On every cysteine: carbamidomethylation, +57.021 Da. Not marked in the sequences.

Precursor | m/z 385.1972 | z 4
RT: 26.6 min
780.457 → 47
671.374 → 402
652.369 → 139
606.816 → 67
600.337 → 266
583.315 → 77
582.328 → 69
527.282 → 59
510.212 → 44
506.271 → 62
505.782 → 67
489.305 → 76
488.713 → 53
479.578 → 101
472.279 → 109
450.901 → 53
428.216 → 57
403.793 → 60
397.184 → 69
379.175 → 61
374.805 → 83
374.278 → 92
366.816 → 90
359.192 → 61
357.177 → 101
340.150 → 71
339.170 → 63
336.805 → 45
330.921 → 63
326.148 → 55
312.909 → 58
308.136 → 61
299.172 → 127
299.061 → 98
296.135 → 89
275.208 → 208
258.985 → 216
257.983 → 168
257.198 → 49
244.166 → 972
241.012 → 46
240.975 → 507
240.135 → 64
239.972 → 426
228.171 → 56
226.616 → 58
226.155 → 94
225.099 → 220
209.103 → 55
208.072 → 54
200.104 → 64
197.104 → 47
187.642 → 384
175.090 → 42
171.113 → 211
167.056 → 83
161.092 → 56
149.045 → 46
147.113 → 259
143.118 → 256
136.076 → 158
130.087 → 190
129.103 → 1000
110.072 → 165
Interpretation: TSHAMTEKYDVKK (secure)
Modifications: none | Molecular formula: C66H108N18O22S | Backbone bonds with an ion: 10 of 12 | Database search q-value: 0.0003 | Precursor neutral mass: 1536.760 Da
Ions assigned:
129.103 y1-H2O+
187.642 y3++
147.113 y1+
275.208 y2+
130.087 y1-NH3+
110.072 immonium H
136.076 immonium Y
652.369 y5+
472.279 y4-NH3+
479.578 y12+++
374.278 y3+
296.135 int. SHA
489.305 y4+
397.184 b4+
606.816 y10++
505.782 y8++
308.136 b3-H2O+
379.175 b4-H2O+
161.092 a2+
326.148 b3+
257.198 y2-H2O+
780.457 y6+
510.212 b5-H2O+
Likely also present: VAQIDPK [z=2] - b2+ 171.113, y2+ 244.166, b3+ 299.172, y3+ 359.192, b5+ 527.282, y5+ 600.337, y6+ 671.374

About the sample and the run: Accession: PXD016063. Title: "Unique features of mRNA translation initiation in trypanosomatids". Organisms in this study: Leishmania tarentolae and Trypanosoma cruzi strain CL Brener. Cleaved with trypsin. Note that the instrument was Q Exactive.